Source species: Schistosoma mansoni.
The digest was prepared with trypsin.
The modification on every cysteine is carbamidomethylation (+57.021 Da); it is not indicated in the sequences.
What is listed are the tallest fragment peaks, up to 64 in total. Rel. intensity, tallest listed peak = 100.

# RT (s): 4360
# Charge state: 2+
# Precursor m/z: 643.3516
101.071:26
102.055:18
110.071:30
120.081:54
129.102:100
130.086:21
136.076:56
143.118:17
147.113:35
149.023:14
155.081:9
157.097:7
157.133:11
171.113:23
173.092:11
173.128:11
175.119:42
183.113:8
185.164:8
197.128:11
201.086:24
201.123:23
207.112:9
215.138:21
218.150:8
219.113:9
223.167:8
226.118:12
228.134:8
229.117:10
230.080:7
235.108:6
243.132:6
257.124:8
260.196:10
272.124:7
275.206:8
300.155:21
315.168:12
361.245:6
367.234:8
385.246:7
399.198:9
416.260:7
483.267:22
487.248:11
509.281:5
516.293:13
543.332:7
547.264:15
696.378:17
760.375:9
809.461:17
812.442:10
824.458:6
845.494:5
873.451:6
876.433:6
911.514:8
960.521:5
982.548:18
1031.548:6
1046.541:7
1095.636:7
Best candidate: VAEILNVPQM(ox)R, probable
Elemental formula: C55H96N16O17S
Calculated mass: 1284.6860 Da
Precursor error: +2.1 ppm
Explained intensity: 24%
Order not fixed by the main ion series: V1-A2, N6-V7, P8-M10
Marked peaks: 175.119 [y1]; 547.264 [y4]; 760.375 [y6]; 873.451 [y7]; 171.113 [b2]; 300.155 [b3]; 483.267 [y4-CH4SO]; 696.378 [y6-CH4SO]; 809.461 [y7-CH4SO]; 143.118 [a2]; 101.071 [imm(Q)]; 102.055 [imm(E)]